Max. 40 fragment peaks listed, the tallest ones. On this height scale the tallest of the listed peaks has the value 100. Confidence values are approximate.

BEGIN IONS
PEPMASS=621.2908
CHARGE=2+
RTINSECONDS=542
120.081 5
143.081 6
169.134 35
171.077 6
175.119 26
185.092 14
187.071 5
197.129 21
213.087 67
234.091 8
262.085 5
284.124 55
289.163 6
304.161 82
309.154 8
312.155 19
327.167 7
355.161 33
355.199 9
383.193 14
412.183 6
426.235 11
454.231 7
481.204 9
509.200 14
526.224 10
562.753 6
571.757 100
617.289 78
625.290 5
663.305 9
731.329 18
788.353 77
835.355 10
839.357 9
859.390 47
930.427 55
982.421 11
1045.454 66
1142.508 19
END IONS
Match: VPDAAGNPTDER
Reliability: 99%
Modified residues: none
Formula: C50H80N16O21
Error: -1.1 ppm
Intensity explained: 89%
From protein: Lipoprotein (MXAN_3992, Q1D5A1)
Position in protein: 143-154
Fragment assignments: y1 (175.119) | y2 (304.161) | y5 (617.289) | y6 (731.329) | y7 (788.353) | y8 (859.390) | y9 (930.427) | y10 (1045.454) | y11 (1142.508) | y11^2 (571.757) | b2 (197.129) | b3 (312.155) | b4 (383.193) | b5 (454.231) | b7 (625.290) | y11-H2O^2 (562.753) | a2 (169.134) | a4 (355.199) | a5 (426.235) | int AA (143.081) | int PD-CO (185.092) | int DA (187.071) | int PD (213.087) | int PDA (284.124) | int PDAA (355.161) | int PDAAG (412.183) | int PDAAGN (526.224)

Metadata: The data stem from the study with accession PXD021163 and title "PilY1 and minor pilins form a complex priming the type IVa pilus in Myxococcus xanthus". The sample under study is from Myxococcus xanthus DK 1622. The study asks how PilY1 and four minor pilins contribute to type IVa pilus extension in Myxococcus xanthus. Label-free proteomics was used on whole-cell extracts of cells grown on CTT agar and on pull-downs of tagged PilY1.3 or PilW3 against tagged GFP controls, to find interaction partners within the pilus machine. The sample: strain: DK1622 derivative. The digesting enzyme was trypsin. The measurements were made on Q Exactive.